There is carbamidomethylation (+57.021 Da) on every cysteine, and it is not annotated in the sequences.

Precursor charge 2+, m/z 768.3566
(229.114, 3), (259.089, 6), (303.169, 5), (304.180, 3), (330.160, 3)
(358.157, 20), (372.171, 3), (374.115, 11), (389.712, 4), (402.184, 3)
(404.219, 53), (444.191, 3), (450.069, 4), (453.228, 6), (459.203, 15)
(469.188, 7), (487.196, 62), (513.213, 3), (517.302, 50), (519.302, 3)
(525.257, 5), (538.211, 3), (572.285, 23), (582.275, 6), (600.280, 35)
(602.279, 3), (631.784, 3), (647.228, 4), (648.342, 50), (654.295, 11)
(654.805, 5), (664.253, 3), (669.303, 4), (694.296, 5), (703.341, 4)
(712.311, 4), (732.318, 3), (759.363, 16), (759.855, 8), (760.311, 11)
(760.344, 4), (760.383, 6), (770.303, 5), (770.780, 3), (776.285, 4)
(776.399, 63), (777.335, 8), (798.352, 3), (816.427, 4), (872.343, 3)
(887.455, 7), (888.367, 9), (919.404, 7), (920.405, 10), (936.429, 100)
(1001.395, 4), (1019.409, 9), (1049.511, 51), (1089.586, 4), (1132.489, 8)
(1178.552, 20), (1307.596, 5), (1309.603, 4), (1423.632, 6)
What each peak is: 404.219 [y3], 517.302 [y4], 648.342 [y5], 776.399 [y6], 936.429 [y7], 1049.511 [y8], 525.257 [y8²⁺], 1178.552 [y9], 1307.596 [y10], 654.295 [y10²⁺], 229.114 [b2], 358.157 [b3], 487.196 [b4], 600.280 [b5], 760.311 [b6], 888.367 [b7], 1019.409 [b8], 1132.489 [b9], 919.404 [y7-NH3], 469.188 [b4-H2O], 582.275 [b5-H2O], 1001.395 [b8-H2O], 330.160 [a3], 459.203 [a4], 572.285 [a5], 732.318 [a6], 259.089 [int. EE], 372.171 [int. EEL], 374.115 [int. DEE]
Proposed peptide: LDEELCQMLTQR (0.99)
PTMs: only the fixed ones
Molecular formula: C62H106N18O23S2
Calculated monoisotopic mass: 1534.7120 Da
Precursor mass error: -8.7 ppm
Explained intensity: 80%
Backbone bonds with an ion: 8 of 11

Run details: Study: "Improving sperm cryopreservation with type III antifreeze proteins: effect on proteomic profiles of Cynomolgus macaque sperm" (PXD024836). Experimental condition: organism: Macaca fascicularis; material: sperm. Digestion was done with trypsin. Mass spectrometer: timsTOF Pro.